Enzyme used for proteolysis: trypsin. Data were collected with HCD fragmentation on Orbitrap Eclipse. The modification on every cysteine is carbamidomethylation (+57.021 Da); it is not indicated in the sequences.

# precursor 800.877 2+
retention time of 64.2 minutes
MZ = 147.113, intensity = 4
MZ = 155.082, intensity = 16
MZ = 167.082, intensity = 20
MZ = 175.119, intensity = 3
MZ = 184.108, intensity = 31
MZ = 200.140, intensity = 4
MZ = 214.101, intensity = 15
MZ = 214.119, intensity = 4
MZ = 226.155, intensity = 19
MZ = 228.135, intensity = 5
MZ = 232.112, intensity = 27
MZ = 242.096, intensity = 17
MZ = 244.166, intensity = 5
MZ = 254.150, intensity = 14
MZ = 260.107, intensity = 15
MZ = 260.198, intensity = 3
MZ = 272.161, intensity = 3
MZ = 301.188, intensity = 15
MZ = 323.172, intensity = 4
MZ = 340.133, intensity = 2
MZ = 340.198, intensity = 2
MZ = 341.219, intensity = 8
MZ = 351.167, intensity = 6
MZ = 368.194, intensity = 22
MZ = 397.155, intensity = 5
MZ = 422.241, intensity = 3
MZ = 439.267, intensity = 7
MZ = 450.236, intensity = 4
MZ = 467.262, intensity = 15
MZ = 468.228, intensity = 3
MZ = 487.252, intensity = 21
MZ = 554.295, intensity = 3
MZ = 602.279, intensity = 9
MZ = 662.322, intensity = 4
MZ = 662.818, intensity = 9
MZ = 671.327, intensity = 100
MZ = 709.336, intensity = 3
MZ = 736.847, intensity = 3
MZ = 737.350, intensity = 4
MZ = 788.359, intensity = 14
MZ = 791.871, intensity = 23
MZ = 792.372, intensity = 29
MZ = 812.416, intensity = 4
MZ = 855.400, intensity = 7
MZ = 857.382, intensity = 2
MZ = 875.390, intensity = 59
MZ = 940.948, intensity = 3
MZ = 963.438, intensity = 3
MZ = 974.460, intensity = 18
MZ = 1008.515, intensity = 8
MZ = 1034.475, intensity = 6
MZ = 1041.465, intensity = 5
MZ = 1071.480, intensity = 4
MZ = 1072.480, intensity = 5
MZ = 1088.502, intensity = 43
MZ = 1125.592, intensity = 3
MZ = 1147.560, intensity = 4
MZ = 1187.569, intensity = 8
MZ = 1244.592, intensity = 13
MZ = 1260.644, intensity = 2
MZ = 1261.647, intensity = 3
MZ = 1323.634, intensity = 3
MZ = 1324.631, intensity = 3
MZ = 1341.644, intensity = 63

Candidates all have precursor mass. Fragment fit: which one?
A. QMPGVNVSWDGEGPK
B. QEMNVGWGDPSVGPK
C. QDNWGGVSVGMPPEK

Answer: A, QMPGVNVSWDGEGPK. Ion types: b and y; matched: 15 for A, 4 for B and 2 for C.

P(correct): 99%
Labelled peaks:
147.113 → y1
244.166 → y2
301.188 → y3
487.252 → y5
602.279 → y6
788.359 → y7
875.390 → y8
974.460 → y9
1088.502 → y10
1187.569 → y11
1244.592 → y12
1341.644 → y13
671.327 → y13^2+
736.847 → y14^2+
260.107 → b2
226.155 → y2-H2O
857.382 → y8-H2O
1071.480 → y10-NH3
1323.634 → y13-H2O
1324.631 → y13-NH3
662.322 → y13-H2O^2+
662.818 → y13-NH3^2+
242.096 → b2-H2O
340.133 → b3-NH3
397.155 → b4-NH3
709.336 → b7-NH3
232.112 → a2
791.871 → p-H2O^2+
155.082 → PG internal
214.119 → VN internal
254.150 → PGV internal
368.194 → PGVN internal
467.262 → PGVNV internal
554.295 → PGVNVS internal
737.350 → y14^2+ isotope
792.372 → p-H2O^2+ isotope
1072.480 → y10-NH3 isotope